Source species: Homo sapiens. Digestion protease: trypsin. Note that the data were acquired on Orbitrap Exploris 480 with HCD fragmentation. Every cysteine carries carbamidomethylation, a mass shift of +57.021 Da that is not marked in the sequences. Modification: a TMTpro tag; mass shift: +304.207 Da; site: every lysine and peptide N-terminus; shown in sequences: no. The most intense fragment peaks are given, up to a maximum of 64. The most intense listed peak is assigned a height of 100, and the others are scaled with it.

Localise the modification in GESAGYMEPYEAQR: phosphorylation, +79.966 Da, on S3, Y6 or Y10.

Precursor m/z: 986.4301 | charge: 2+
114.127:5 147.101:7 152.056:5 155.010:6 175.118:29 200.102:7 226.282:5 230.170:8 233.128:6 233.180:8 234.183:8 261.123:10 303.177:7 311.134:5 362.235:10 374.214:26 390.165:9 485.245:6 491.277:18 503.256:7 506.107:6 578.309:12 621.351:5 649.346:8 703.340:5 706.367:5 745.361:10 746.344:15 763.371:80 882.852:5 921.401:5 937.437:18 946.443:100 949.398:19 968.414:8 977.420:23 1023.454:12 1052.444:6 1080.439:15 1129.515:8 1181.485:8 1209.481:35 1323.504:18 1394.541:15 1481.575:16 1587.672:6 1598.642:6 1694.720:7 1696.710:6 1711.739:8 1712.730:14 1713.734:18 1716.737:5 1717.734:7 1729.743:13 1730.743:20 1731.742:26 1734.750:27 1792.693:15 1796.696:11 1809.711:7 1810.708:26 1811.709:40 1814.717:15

With the modification on Y6 there is a fit to b3 at 578.309, y10 at 1323.504 and y11 at 1394.541; with it on S3 there is not. There is a fit between y6 at 763.371, b6 at 949.398 and b8 at 1209.481 and Y6, and none between y6 at 763.371, b6 at 949.398 and b8 at 1209.481 and Y10. Site = Y6; peptide = GESAGY(+79.97)MEPYEAQR.

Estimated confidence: 99%
Ions assigned:
175.118  y1
200.102  internal AQ
233.128  internal PY-CO
261.123  internal PY
303.177  y2
362.235  b1
374.214  y3
390.165  internal EPY
485.245  y4-H2O
491.277  b2
503.256  y4
578.309  b3
621.351  a4
649.346  b4
706.367  b5
745.361  y6-H2O
746.344  y6-NH3
763.371  y6
921.401  a6
937.437  precursor-H3PO4²⁺
949.398  b6
977.420  precursor-H2O²⁺
1023.454  y8
1052.444  a7
1080.439  b7
1181.485  a8
1209.481  b8
1323.504  y10
1394.541  y11
1481.575  y12
1598.642  b11